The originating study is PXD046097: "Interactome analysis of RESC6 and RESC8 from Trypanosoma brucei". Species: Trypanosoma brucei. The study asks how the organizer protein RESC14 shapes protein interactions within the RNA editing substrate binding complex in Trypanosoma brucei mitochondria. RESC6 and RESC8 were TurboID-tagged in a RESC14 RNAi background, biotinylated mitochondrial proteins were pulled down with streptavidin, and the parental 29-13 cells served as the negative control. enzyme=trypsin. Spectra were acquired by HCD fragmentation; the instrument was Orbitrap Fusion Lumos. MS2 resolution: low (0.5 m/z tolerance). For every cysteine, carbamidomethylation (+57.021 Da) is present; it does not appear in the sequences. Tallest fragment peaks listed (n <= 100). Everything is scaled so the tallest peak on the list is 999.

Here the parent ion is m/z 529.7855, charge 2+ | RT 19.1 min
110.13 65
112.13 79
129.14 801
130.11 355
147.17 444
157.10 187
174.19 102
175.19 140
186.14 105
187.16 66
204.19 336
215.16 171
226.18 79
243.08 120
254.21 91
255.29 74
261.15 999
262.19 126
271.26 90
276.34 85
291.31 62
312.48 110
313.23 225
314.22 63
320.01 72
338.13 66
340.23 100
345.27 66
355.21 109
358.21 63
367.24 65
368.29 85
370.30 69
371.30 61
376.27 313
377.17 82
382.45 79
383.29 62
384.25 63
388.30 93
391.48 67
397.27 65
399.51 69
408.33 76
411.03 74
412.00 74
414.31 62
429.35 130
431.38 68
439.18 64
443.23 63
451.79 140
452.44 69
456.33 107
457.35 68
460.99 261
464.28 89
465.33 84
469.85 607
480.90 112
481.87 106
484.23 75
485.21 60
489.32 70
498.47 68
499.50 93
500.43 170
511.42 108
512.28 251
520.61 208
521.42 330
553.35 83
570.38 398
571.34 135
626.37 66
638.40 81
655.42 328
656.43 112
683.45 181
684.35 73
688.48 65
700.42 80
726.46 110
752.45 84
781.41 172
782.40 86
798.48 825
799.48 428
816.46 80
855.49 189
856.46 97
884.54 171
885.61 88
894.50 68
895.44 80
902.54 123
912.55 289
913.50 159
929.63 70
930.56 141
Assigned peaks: 147.17 [y1 +K]; 204.19 [y2 +G]; 261.15 [y3 +G]; 376.27 [y4 +D]; 489.32 [y5 +I]; 902.54 [y9]; 451.79 [y9++]; 254.21 [b2 +RP]; 355.21 [b3 +T]; 456.33 [b4 +T]; 570.38 [b5 +N]; 683.45 [b6 +I]; 798.48 [b7 +D]; 855.49 [b8 +G]; 912.55 [b9 +G]; 186.14 [y2-H2O]; 358.21 [y4-H2O]; 553.35 [b5-NH3]; 781.41 [b7-NH3]; 894.50 [b9-H2O]; 895.44 [b9-NH3]; 129.14 [a1]; 226.18 [a2]; 884.54 [y9-H2O or a9]; 377.17 [y4 M+1]; 571.34 [b5 M+1]; 684.35 [b6 M+1]; 782.40 [b7-NH3 M+1]; 799.48 [b7 M+1]; 856.46 [b8 M+1]; 913.50 [b9 M+1]
Top candidate: RPTTNIDGGK (99%)
PTMs: none; Bond coverage: 9 of 9; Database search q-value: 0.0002; Source protein: EF-hand domain-containing protein (Tb11.02.0170, Q386Q3); Protein's organism: Trypanosoma brucei; Observed mass: 1057.556 Da; Order taken from the database: none